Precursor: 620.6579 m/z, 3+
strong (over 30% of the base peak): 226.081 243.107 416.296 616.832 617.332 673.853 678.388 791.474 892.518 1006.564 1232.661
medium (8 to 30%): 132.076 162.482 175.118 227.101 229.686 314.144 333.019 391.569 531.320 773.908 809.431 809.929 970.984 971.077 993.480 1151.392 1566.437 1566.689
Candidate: NQASLNPENTIFDIKR [firm]
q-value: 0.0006
Order not fixed by the main ion series: N1-Q2, S4-L5, P7-E8, I14-K15
Explained peaks: y1 175.12 | b2-17 226.08 | int. PE 227.10 | b2 243.11 | b3 314.14 | y3 416.30 | y4 531.32 | y10^2 616.83 | y10^2+i 617.33 | y11^2 673.85 | y5 678.39 | y13^2 773.91 | y6 791.47 | y14^2 809.43 | y14^2+i 809.93 | y7 892.52 | y8 1006.56 | y10 1232.66

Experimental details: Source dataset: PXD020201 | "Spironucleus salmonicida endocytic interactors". Sample from Spironucleus salmonicida. The study looks at the endocytic system of Giardia lamblia and related metamonads, including clathrin heavy chain (CHC) and light chain across lineages. For Spironucleus salmonicida, HA-tagged CHC interactors were identified by native (non-cross-linked) co-immunoprecipitation, with co-IPs from non-transgenic wild-type parasites as controls. Conditions of this sample: extract: native anti-HA co-immunoprecipitation eluate. The peptides come from proteins digested with trypsin. Measurements were performed with Orbitrap Fusion Lumos as the instrument.